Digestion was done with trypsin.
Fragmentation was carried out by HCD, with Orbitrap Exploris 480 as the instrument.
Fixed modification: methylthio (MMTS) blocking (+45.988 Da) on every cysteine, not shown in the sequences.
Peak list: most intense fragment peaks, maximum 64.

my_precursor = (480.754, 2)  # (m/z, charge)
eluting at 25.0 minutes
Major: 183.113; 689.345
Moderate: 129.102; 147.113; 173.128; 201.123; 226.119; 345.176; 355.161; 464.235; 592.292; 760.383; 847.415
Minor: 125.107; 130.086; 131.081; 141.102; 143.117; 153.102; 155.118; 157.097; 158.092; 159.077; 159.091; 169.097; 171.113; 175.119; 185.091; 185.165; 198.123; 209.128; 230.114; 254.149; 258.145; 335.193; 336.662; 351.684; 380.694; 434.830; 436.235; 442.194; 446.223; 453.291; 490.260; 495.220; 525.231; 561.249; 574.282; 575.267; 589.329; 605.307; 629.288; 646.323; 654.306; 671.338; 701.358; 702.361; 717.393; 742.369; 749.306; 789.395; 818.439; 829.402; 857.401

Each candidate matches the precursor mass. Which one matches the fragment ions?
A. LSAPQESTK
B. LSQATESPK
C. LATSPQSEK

Option A.

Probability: 0.99
Fragment ions:
689.345 → y6
183.113 → b2-H2O
847.415 → y8
345.176 → y6++
173.128 → a2
760.383 → y7
129.102 → y1-H2O
201.123 → b2
147.113 → y1
226.119 → internal-PQ
355.161 → internal-PQE
464.235 → y4
592.292 → y5
254.149 → b3-H2O
575.267 → y5-NH3
335.193 → y3
130.086 → y1-NH3
380.694 → y7++
131.081 → internal-SA-CO
141.102 → internal-AP-CO
671.338 → y6-H2O
446.223 → y4-H2O
169.097 → internal-AP
442.194 → internal-PQES
574.282 → y5-H2O
742.369 → y7-H2O
829.402 → y8-H2O
198.123 → internal-PQ-CO
159.077 → internal-SA
336.662 → y6-NH3++